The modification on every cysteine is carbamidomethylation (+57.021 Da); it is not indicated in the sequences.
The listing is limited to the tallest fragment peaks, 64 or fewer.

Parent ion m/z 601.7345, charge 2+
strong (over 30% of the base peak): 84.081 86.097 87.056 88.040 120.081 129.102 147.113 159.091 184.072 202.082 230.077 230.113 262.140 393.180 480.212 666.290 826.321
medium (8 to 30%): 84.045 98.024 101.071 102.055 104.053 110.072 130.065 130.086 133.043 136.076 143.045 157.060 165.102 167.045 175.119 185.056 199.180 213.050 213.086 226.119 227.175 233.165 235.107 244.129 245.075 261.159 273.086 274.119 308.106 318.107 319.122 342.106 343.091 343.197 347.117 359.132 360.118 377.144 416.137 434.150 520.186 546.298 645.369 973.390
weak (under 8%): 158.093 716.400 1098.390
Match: NDFCWSMDK (prob. 99%)
Modified residues: only the fixed ones
Chemical formula: C51H71N13O17S2
Calculated mass: 1201.4532 Da
Bonds covered: 7 of 8
Precursor neutral mass: 1201.454 Da
Order taken from the database: N1-D2
What each peak is: immonium F at 120.081, y4+ at 480.212, b2+ at 230.077, immonium D at 88.040, y5+ at 666.290, y2+ at 262.140, y6+ at 826.321, y1-H2O+ at 129.102, a2+ at 202.082, y3+ at 393.180, a1+ at 87.056, y1+ at 147.113, immonium K-NH3 at 84.081, immonium W at 159.091, b3+ at 377.144, int. FC at 308.106, immonium C(cam) at 133.043, int. CW-CO at 319.122, y7+ at 973.390, int. CWS at 434.150, y1-NH3+ at 130.086, int. CW at 347.117, int. CWS-H2O at 416.137, y2-H2O+ at 244.129, b3-NH3+ at 360.118, b3-H2O+ at 359.132, b2-NH3+ at 213.050, immonium M at 104.053, int. WS at 274.119, int. WSMD at 520.186

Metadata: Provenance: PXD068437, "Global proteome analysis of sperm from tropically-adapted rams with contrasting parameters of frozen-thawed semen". The sample is from Ovis aries. Recorded for this sample: strain: hair sheep. Digestion: trypsin. The instrument in this experiment was Q Exactive Plus.